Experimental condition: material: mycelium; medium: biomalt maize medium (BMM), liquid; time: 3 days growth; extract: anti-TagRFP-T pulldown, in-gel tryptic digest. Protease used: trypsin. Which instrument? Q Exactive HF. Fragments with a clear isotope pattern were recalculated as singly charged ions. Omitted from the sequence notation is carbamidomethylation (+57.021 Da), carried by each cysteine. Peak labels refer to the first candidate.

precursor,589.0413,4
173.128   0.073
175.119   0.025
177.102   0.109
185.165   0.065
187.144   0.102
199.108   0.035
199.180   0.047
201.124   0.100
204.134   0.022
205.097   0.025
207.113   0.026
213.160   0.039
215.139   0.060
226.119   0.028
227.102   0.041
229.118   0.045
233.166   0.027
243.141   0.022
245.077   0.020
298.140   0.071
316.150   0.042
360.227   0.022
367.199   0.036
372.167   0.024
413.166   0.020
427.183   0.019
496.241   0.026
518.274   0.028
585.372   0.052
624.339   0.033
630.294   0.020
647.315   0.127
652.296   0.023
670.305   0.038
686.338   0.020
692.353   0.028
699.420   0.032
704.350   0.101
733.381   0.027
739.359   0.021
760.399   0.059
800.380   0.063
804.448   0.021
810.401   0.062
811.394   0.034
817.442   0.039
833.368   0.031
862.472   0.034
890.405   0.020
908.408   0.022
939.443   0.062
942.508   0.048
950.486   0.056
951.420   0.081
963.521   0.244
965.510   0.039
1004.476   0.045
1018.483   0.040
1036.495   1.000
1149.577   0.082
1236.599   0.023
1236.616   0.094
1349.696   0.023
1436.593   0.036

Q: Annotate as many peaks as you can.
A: y2 +GK 204.134; y3 +Y 367.199; y4 +E 496.241; y5 +K 624.339; y6 +D 739.359; y7 +A 810.401; y8 +E 939.443; y9 +P 1036.495; y10 +L 1149.577; y11 +S 1236.616; y12 +L 1349.696; b2 +GF 205.097; b5 +NKA 518.274; b6 +E 647.315; b7 +L 760.399; b9 +ED 1004.476; y9-H2O 1018.483; b6-NH3 630.294; a2 177.102; int. LS-CO 173.128; int. PE-CO 199.108; int. LS 201.124; int. PE 227.102; int. DL 229.118; int. ED 245.077; int. PEA 298.140; int. DLS 316.150; int. PEAD 413.166; int. PEADKE 670.305

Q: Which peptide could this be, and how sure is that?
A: GFNKAELEDLSLPEADKEYGK
Assignment confidence: 90%
Lower-ranked matches: none found

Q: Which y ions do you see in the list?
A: y2, y3, y4, y5, y6, y7, y8, y9, y10, y11 and y12.

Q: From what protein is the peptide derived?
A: Carboxypeptidase (SMACR_01911, A0A8S8ZX07), residues 492 to 512.